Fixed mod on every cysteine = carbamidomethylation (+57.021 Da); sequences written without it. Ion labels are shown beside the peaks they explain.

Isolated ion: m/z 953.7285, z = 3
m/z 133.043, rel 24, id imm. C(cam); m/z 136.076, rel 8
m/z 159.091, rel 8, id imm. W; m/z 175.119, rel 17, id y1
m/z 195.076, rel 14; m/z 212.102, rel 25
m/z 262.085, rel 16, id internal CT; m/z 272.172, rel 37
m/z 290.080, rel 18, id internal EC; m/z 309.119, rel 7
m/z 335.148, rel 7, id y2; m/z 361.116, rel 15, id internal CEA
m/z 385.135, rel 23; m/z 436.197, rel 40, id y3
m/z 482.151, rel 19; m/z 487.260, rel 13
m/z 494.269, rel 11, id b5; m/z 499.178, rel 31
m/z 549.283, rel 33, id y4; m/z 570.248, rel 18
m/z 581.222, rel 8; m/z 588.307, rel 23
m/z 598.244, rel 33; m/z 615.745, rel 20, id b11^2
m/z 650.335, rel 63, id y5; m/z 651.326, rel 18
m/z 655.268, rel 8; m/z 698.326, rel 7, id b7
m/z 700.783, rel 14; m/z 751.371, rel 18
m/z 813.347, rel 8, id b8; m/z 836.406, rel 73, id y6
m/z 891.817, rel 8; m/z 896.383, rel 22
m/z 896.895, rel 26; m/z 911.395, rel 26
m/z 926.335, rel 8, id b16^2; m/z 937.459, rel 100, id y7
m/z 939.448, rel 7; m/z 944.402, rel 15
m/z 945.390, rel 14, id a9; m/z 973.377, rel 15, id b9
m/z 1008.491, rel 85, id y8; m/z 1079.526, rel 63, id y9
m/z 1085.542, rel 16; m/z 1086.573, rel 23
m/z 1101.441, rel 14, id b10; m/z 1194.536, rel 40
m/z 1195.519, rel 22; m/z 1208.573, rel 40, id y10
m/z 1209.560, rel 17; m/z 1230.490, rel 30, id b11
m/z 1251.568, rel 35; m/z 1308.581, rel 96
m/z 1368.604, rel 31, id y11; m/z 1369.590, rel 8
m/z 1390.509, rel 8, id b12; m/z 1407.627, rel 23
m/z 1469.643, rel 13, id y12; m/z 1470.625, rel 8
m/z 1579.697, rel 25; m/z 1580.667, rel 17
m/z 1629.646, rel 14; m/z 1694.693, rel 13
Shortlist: {"VGHTVGM[Oxidation]DCQECTCEAATWTLTCR": "99%"}
Mods: oxidation on M7
Molecular formula: C113H179N35O42S5
Bonds covered: 18 of 23
Taxon: Homo sapiens
Observed mass: 2858.164 Da

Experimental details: The sample was prepared from Homo sapiens. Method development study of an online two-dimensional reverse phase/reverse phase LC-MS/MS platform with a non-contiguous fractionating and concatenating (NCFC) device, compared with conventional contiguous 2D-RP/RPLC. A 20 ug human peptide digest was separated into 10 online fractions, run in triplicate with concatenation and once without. Sample details: fraction: 03. Digestion of the proteins employed trypsin. How were the ions fragmented? By HCD.